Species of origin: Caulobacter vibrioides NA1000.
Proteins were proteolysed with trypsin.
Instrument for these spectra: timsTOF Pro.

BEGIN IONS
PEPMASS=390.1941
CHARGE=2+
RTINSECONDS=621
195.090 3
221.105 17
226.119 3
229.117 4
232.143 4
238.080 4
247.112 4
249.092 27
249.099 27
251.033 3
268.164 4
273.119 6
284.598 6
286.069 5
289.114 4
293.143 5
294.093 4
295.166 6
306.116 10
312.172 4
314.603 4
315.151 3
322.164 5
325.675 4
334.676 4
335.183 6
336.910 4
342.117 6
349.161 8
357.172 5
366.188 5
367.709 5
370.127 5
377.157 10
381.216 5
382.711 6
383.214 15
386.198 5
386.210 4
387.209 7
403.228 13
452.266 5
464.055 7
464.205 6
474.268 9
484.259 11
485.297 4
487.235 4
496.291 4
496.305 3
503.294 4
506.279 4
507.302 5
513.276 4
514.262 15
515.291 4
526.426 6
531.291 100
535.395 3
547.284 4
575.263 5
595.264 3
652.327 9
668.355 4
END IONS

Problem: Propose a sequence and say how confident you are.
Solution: [Glu->pyro-Glu]-EHGALDR - 90%

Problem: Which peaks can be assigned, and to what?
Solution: y5 (531.291) | b2 (249.099) | a2 (221.105) | y5-NH3 (514.262) | y3 (403.228) | b4 (377.157) | b3 (306.116) | y4 (474.268) | a4 (349.161) | y2-NH3 (273.119) | y3-NH3 (386.198) | int(LD) (229.117) | y6 (668.355) | y6^2+ (334.676) | y6-H2O^2+ (325.675) | y5-H2O (513.276) | int(HG) (195.090)

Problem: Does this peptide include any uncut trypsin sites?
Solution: Missed cleavages: none.

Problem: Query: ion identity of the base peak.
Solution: m/z 531.291 corresponds to y5, i.e. the last 5 residues (GALDR), charge 1+.

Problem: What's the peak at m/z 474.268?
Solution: m/z 474.268 is assigned as y4, that is, the last 4 residues (ALDR), charge 1+.